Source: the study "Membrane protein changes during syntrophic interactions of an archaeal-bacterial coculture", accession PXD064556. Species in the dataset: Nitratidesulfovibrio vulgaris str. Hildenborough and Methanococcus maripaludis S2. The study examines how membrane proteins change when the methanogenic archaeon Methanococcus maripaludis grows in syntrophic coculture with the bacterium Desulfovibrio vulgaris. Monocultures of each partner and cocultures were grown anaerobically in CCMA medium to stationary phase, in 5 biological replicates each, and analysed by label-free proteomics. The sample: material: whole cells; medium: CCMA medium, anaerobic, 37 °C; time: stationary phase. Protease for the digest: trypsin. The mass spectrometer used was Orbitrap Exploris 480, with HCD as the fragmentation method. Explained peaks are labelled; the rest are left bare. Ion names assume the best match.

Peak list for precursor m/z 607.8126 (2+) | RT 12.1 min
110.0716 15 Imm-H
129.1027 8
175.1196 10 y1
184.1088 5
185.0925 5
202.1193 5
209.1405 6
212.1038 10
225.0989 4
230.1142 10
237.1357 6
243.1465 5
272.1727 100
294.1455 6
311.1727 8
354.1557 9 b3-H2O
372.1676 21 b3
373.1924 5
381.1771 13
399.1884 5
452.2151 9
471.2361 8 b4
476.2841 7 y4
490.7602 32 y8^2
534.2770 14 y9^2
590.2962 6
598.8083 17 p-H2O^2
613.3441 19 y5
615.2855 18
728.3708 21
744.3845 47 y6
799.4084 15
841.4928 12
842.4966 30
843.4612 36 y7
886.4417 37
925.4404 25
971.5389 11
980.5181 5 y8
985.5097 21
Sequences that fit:
  FSHVMHLTSR (0.99)
Molecular formula: C53H83N17O14S
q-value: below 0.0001
Source protein: Anthranilate synthase, component I (DVU_0465, Q72EV3)
Protein's organism: Nitratidesulfovibrio vulgaris
Measured neutral mass: 1213.611 Da